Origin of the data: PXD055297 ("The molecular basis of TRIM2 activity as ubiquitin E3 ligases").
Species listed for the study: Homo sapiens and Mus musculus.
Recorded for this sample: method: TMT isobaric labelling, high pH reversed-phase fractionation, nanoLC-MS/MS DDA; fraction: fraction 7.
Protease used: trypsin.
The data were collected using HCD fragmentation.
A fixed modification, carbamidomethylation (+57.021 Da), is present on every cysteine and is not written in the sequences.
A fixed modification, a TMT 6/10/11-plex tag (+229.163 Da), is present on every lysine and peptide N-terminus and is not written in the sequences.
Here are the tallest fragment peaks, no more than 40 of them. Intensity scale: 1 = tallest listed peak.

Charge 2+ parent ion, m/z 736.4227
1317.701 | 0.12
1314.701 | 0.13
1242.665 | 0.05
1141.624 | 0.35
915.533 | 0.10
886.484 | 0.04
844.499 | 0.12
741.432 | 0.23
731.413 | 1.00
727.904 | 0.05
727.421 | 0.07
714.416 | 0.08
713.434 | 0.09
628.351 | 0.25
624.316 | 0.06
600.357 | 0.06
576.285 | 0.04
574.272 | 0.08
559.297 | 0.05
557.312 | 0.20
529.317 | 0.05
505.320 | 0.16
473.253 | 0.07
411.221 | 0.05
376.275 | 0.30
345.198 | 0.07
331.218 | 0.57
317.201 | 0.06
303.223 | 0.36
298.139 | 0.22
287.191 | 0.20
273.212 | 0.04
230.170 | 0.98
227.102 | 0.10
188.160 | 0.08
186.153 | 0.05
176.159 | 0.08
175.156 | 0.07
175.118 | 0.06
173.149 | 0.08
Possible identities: {"TPEALPEEK": "near certain, 99%"}
Mods: only the fixed ones
Monoisotopic mass: 1470.8336 Da
Precursor error: -1.8 ppm
Bonds covered: 6 of 8
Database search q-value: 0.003
Peak labels:
m/z 376.275: y1 +K
m/z 505.320: y2 +E
m/z 731.413: y4 +PE
m/z 844.499: y5 +L
m/z 915.533: y6 +A
m/z 1141.624: y8 +PE
m/z 331.218: b1 +T
m/z 557.312: b3 +PE
m/z 628.351: b4 +A
m/z 741.432: b5 +L
m/z 303.223: a1
m/z 529.317: a3
m/z 600.357: a4
m/z 713.434: a5
m/z 727.421: p-H2O(2+)
m/z 727.904: p-NH3(2+)
m/z 227.102: int. PE
m/z 298.139: int. PEA
m/z 411.221: int. PEAL
m/z 230.170: intact tag